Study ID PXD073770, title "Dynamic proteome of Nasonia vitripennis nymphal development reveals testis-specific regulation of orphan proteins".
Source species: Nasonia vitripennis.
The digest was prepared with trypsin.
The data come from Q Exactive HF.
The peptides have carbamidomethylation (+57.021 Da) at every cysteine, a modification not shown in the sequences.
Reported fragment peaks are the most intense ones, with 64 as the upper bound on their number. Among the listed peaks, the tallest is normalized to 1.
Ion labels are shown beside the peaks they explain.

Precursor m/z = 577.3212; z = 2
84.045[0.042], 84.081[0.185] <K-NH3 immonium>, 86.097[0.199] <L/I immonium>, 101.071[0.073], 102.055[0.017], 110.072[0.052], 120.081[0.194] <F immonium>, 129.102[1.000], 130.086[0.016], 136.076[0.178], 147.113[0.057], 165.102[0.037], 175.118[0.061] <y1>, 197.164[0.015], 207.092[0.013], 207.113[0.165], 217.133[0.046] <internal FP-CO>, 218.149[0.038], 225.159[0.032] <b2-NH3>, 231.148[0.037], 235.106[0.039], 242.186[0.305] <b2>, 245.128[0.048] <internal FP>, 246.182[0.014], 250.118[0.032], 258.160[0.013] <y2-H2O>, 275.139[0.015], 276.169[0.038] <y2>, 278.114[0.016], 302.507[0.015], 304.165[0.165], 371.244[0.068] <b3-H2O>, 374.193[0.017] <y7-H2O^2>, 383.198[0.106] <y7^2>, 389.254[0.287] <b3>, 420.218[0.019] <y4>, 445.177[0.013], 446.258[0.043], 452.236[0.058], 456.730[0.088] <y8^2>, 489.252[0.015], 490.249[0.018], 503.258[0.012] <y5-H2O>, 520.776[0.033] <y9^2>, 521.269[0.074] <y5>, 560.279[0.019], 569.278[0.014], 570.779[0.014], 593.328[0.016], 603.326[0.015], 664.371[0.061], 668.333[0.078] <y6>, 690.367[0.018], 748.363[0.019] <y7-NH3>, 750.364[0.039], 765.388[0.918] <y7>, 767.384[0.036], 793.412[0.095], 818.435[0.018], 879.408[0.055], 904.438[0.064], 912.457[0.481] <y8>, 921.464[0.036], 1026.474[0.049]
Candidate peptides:
1. LKFPFTGSTR, 99%
Modified residues: none; Calculated mass: 1152.6291 Da; Precursor error: -1.1 ppm; Backbone bonds with an ion: 8 of 9; Organism: Nasonia vitripennis; Order taken from the database: G7-S8
Likely also present: AYQEAFDIAK, charge 2, m/z 578.29; its peaks: 147.113: y1, 218.149: y2, 235.106: b2, 446.258: y4, 593.328: y5, 793.412: y7, 921.464: y8